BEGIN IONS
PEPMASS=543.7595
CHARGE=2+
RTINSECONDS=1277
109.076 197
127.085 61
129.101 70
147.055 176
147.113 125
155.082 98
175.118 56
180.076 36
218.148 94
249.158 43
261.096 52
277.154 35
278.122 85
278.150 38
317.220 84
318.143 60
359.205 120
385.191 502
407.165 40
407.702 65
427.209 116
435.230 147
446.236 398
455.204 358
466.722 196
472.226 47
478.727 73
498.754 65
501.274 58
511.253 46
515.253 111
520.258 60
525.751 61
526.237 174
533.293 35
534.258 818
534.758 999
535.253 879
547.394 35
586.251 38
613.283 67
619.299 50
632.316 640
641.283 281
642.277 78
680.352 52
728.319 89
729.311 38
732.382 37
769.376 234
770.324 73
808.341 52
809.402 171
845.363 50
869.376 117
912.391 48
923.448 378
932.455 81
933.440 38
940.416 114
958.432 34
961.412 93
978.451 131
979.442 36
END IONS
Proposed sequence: GPYHWSPSR
Conf.: firm, 99%
Mods: none; Formula: C50H67N15O13; Bond coverage: 7 of 8; Neutral mass: 1085.504 Da
Ion assignments:
127.085  a2
155.082  b2
175.118  y1
318.143  b3
359.205  y3
385.191  y6++
427.209  a4
446.236  y4
455.204  b4
466.722  y7++
515.253  y8++
534.758  parent-H2O++
535.253  parent-NH3++
632.316  y5
641.283  b5
728.319  b6
769.376  y6
912.391  b8

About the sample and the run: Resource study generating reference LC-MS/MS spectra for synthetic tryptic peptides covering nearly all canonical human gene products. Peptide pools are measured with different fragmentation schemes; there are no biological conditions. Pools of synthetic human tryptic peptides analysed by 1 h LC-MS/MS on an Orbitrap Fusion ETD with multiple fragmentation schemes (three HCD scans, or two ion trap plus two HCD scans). Sample details: run type: standard. The peptide ions were fragmented by HCD. Source: synthetic peptides.